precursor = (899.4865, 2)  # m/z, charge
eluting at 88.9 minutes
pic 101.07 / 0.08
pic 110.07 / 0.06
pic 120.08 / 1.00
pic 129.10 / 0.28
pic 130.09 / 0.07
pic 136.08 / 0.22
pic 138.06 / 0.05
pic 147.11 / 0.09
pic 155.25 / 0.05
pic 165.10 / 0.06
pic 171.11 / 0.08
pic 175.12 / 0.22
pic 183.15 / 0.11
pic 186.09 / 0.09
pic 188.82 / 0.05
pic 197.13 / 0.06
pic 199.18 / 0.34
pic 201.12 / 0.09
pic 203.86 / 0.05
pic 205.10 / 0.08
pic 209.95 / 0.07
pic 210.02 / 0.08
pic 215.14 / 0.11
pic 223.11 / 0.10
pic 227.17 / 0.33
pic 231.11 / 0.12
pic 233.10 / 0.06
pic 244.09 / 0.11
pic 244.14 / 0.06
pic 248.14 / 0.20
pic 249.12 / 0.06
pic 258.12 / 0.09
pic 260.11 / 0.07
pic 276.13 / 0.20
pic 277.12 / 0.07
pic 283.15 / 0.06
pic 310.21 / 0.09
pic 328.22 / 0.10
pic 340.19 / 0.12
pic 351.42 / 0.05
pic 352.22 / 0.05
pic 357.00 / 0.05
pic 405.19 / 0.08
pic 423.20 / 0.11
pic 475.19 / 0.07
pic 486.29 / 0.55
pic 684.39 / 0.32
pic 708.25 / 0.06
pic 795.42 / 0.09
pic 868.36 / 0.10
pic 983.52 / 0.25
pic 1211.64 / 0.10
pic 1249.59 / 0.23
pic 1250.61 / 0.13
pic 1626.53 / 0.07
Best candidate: ILTMQDLGIEPTPIEK - 90%
Molecular formula: C80H136N18O26S
Matched intensity: 34%
From protein: NAD-dependent epimerase/dehydratase domain-containing protein (PHATRDRAFT_17671, B7FQ48)
Protein positions: 360-375
Protein's organism: Phaeodactylum tricornutum
Stretches of unproven order: M4-E10, P13-E15
Annotation: 486.29: y4; 199.18: a2; 227.17: b2; 684.39: y6; 129.10: y1-H2O; 340.19: internal IEP; 1211.64: b11; 328.22: b3; 310.21: b3-H2O; 795.42: y7-H2O; 147.11: y1; 101.07: imm. Q; 130.09: y1-NH3

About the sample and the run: This one is from Phaeodactylum tricornutum. Recorded for this sample: strain: Pt1 CCMP2561; material: cells; time: 7 days. Digestion protease: trypsin. The fragmentation method was HCD, and the measurements were made on Q Exactive HF.